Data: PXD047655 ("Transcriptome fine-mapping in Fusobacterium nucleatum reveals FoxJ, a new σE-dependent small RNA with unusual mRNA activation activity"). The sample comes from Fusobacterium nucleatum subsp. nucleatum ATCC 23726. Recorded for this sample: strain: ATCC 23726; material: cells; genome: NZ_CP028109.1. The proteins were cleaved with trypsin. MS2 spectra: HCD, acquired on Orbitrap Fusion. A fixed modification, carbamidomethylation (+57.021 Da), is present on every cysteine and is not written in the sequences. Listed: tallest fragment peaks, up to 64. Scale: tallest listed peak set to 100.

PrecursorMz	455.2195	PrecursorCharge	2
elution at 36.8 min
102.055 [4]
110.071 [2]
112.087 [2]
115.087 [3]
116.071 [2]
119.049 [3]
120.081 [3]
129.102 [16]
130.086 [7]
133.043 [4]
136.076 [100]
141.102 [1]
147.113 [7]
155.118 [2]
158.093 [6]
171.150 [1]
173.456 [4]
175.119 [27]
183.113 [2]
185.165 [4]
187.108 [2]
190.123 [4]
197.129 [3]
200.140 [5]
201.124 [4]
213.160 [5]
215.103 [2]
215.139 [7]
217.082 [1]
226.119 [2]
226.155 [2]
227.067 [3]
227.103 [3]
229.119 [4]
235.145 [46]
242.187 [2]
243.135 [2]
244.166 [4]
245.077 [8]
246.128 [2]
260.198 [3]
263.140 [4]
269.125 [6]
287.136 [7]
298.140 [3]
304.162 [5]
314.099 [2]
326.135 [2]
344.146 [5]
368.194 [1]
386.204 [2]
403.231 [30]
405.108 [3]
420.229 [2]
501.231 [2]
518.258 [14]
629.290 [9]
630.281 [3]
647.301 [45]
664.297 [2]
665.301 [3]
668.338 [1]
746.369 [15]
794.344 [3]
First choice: YVEDVER
Confidence: 0.99
Mods: none; Monoisotopic mass: 908.4240 Da; Intensity explained: 72%; Taxon: Fusobacterium nucleatum; Stretches of unproven order: none
Peak assignments:
* 175.119 = y1
* 304.162 = y2
* 403.231 = y3
* 518.258 = y4
* 647.301 = y5
* 746.369 = y6
* 263.140 = b2
* 158.093 = y1-NH3
* 287.136 = y2-NH3
* 386.204 = y3-NH3
* 501.231 = y4-NH3
* 629.290 = y5-H2O
* 235.145 = a2
* 187.108 = internal DV-CO
* 201.124 = internal VE-CO
* 215.103 = internal DV
* 217.082 = internal ED-CO
* 227.067 = internal ED-H2O
* 229.119 = internal VE
* 245.077 = internal ED
* 326.135 = internal VED-H2O
* 344.146 = internal VED
* 102.055 = imm(E)
* 112.087 = imm(R-NH3)
* 136.076 = imm(Y)